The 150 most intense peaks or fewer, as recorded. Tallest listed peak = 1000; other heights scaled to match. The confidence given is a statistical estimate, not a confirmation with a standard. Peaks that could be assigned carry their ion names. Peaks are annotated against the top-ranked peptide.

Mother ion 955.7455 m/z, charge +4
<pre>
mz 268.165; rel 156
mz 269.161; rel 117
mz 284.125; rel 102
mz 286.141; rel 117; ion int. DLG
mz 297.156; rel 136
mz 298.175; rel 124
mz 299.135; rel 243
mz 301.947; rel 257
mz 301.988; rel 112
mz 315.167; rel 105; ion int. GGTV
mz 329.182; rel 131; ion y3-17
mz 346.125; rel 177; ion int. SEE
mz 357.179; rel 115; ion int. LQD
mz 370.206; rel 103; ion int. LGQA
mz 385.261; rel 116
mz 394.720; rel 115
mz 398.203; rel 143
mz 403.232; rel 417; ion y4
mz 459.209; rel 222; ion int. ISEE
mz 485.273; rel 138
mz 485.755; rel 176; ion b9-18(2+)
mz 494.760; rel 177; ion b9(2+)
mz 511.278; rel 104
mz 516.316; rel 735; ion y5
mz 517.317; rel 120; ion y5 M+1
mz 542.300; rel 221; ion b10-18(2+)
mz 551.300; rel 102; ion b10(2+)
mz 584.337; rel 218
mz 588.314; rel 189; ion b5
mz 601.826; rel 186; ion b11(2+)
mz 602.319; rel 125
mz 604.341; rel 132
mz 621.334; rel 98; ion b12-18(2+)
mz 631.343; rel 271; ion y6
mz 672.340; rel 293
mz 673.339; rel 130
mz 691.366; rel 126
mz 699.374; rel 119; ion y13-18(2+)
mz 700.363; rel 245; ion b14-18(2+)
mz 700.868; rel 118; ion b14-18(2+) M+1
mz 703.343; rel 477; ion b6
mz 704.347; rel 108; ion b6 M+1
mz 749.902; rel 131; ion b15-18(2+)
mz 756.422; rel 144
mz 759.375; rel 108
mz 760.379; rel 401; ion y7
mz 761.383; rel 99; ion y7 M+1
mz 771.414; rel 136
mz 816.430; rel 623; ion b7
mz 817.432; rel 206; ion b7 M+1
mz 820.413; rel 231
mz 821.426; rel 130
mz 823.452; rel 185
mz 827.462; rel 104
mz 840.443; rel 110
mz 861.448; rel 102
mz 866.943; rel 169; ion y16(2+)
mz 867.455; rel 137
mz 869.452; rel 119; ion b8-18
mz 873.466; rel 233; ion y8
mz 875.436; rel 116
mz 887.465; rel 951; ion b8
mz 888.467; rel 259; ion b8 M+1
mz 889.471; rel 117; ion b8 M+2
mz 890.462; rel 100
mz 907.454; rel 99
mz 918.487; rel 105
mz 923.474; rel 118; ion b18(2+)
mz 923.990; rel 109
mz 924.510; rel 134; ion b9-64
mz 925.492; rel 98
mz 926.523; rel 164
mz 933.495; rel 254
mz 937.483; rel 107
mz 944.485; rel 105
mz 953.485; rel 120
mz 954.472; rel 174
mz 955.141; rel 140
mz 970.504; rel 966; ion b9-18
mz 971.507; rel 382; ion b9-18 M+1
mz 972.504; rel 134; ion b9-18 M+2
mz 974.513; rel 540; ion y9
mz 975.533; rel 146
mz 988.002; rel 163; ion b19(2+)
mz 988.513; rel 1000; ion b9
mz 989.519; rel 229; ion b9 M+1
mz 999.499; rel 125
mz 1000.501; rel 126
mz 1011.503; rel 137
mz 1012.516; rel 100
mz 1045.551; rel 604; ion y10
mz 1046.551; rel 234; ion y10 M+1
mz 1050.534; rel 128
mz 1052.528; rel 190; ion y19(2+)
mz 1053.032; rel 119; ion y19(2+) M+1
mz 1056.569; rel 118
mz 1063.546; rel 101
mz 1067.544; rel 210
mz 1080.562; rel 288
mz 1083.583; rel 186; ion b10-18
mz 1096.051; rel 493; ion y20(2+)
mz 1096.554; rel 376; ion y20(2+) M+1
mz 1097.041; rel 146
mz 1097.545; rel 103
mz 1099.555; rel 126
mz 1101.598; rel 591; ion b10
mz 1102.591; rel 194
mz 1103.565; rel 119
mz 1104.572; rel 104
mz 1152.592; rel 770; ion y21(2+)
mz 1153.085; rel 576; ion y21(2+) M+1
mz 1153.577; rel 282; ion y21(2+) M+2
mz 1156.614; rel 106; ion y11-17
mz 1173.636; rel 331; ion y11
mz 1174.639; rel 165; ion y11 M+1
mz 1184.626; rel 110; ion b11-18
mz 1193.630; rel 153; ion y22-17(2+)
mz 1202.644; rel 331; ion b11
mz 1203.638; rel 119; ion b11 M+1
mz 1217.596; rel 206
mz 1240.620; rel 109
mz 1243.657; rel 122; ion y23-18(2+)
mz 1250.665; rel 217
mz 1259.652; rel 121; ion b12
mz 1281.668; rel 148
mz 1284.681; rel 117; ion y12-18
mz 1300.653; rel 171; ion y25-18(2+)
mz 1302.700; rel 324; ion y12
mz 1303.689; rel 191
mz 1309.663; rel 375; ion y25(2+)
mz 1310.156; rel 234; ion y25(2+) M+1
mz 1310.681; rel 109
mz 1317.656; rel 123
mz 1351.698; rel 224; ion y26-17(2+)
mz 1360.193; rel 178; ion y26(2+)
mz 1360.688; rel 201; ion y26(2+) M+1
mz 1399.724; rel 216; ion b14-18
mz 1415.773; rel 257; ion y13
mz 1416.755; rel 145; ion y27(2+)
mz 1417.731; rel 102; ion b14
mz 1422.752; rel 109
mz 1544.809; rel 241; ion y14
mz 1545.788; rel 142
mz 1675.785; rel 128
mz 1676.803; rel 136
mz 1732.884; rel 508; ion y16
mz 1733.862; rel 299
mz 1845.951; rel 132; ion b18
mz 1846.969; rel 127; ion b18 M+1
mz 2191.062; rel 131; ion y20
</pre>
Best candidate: KAM(ox)LQDIATLTGGTVISEEIGMELEKATLEDLGQAK, confident, 99%
Modified residues: oxidation on M3
Molecular formula: C163H279N41O59S2
Cleavages seen: 26 of 35
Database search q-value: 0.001
Precursor neutral mass: 3818.953 Da

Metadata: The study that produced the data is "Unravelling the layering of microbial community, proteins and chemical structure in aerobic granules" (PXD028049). Sample conditions: organism: microbial community (aerobic granular sludge); extract: cation exchange resin layer extraction, protein. enzyme=trypsin. Source instrument: Q Exactive HF.